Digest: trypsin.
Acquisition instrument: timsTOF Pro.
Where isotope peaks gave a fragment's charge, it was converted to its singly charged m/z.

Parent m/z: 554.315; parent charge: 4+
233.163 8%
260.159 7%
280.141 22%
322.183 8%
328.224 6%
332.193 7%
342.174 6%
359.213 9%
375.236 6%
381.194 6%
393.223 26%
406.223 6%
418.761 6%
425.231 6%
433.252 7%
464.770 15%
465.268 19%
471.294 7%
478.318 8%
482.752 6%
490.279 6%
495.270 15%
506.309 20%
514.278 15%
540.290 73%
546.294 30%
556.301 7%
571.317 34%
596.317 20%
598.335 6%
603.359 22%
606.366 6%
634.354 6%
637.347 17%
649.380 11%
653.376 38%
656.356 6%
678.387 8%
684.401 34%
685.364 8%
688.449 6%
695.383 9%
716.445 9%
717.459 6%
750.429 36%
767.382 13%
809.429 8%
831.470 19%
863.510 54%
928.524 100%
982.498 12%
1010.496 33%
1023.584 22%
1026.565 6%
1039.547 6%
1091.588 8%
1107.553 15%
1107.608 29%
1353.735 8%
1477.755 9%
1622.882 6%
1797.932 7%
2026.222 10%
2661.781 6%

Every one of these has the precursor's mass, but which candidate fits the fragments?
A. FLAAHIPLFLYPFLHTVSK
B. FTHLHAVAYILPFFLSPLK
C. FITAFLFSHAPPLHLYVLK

Result: A, FLAAHIPLFLYPFLHTVSK. A count of matched b and y ions gives 12 for A, 0 for B and 1 for C.

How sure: 99%
Fragment ions: y5 571.317, y6 684.401, y7 831.470, y8 928.524, y8++ 464.770, y9 1091.588, y9++ 546.294, b3 332.193, b5 540.290, b6 653.376, b7 750.429, b8 863.510, a2 233.163, AAH internal 280.141, LAAH internal 393.223, IPLF internal 471.294, PFLH internal 495.270, PFLHT internal 596.317, PLFLY internal 634.354, PFLHTV internal 695.383